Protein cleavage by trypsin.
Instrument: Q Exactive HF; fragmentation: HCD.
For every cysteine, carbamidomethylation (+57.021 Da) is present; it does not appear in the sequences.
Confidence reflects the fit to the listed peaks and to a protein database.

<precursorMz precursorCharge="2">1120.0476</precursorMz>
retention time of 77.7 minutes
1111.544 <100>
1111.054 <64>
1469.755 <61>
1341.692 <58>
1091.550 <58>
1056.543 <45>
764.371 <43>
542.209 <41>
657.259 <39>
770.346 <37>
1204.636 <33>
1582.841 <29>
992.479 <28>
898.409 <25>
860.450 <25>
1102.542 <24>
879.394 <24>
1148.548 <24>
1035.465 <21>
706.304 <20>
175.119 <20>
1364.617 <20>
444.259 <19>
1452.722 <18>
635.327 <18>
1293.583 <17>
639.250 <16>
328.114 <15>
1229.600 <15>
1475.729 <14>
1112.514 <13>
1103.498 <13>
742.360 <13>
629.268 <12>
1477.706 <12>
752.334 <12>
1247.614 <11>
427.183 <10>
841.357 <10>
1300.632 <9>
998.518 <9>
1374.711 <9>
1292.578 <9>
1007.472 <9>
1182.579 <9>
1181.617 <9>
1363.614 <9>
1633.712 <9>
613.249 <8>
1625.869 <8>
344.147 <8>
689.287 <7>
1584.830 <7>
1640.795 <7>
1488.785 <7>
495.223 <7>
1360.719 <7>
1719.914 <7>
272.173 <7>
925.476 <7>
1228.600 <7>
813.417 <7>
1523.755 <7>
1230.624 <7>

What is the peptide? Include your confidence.
ENFEHIQHIVIDEAQNFR
How sure: almost certain, 99%

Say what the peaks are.
175.119 (y1); 635.327 (y5); 764.371 (y6); 879.394 (y7); 992.479 (y8); 1091.550 (y9); 1204.636 (y10); 1341.692 (y11); 1469.755 (y12); 1582.841 (y13); 1719.914 (y14); 860.450 (y14++); 998.518 (y16++); 657.259 (b5); 770.346 (b6); 898.409 (b7); 1035.465 (b8); 1148.548 (b9); 1247.614 (b10); 1360.719 (b11); 1475.729 (b12); 1452.722 (y12-NH3); 639.250 (b5-H2O); 752.334 (b6-H2O); 1229.600 (b10-H2O); 629.268 (a5); 1007.472 (a8); 1111.054 (precursor-H2O++); 1111.544 (precursor-NH3++)

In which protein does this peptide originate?
Schlafen family member 11 (SLFN11, Q7Z7L1), residues 657 to 674.

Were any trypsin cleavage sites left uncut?
No.